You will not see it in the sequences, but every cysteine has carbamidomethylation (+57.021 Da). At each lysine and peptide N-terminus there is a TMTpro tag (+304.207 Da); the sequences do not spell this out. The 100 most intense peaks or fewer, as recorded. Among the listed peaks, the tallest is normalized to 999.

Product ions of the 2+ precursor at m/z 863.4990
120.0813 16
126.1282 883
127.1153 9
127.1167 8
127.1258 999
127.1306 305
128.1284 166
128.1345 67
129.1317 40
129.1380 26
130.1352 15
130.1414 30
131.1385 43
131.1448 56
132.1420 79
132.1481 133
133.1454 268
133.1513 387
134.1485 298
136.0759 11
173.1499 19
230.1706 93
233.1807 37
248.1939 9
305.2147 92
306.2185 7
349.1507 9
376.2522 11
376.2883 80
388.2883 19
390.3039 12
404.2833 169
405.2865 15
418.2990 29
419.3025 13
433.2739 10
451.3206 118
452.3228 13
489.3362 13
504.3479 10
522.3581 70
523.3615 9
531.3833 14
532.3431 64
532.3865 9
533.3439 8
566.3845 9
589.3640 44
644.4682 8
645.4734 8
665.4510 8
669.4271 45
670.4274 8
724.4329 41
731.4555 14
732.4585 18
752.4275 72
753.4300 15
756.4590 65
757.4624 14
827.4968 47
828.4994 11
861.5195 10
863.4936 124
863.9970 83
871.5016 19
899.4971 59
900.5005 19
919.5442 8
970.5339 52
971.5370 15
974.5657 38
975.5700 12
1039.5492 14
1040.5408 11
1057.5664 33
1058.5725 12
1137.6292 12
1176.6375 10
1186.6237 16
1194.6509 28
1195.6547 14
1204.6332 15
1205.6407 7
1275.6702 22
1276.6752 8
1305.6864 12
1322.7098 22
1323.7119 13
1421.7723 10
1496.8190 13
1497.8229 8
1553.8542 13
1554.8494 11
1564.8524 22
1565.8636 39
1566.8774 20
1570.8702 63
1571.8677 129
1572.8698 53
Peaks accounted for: 451.3206 is y1 +K, 522.3581 is y2 +A, 669.4271 is y3 +F, 756.4590 is y4 +S, 827.4968 is y5 +A, 974.5657 is y6 +F, 1137.6292 is y7 +Y, 1194.6509 is y8 +G, 1322.7098 is y9 +Q, 404.2833 is b1 +V, 532.3431 is b2 +Q, 589.3640 is b3 +G, 752.4275 is b4 +Y, 899.4971 is b5 +F, 970.5339 is b6 +A, 1057.5664 is b7 +S, 1204.6332 is b8 +F, 1275.6702 is b9 +A, 1176.6375 is y8-18, 1305.6864 is y9-17, 1039.5492 is b7-18, 1186.6237 is b8-18, 376.2883 is a1, 504.3479 is a2, 724.4329 is a4, 871.5016 is a5, 863.4936 is precursor(2+), 349.1507 is QGY internal, 120.0813 is imm. F, 136.0759 is imm. Y, 305.2147 is cleaved tag, 126.1282 is reporter ion, 127.1258 is reporter ion, 127.1306 is reporter ion, 128.1284 is reporter ion, 128.1345 is reporter ion, 129.1317 is reporter ion, 129.1380 is reporter ion, 130.1352 is reporter ion, 130.1414 is reporter ion, 131.1385 is reporter ion, 131.1448 is reporter ion, 132.1420 is reporter ion, 132.1481 is reporter ion, 133.1454 is reporter ion, 133.1513 is reporter ion, 134.1485 is reporter ion, 306.2185 is cleaved tag isotope, 405.2865 is b1 isotope, 452.3228 is y1 isotope, 523.3615 is y2 isotope, 533.3439 is b2 isotope, 670.4274 is y3 isotope, 753.4300 is b4 isotope, 757.4624 is y4 isotope, 828.4994 is y5 isotope, 863.9970 is precursor(2+) isotope, 900.5005 is b5 isotope, 971.5370 is b6 isotope, 975.5700 is y6 isotope, 1058.5725 is b7 isotope, 1195.6547 is y8 isotope, 1205.6407 is b8 isotope, 1276.6752 is b9 isotope, 1323.7119 is y9 isotope
Candidates, best first:
1. VQGYFASFAK [secure]
Mods: only the fixed ones | Mass error: +5.1 ppm | Intensity explained: 88% | Cleavages seen: 9 of 9 | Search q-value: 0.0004 | Measured neutral mass: 1724.983 Da | Residues the ladder does not order: none

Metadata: This one is from Homo sapiens. Experimental condition: material: cells; health: childhood B cell precursor acute lymphoblastic leukemia; extract: soluble protein after heat treatment; fraction: 56. Digestion protease: trypsin. Mass spectrometer Q Exactive HF, fragmentation HCD.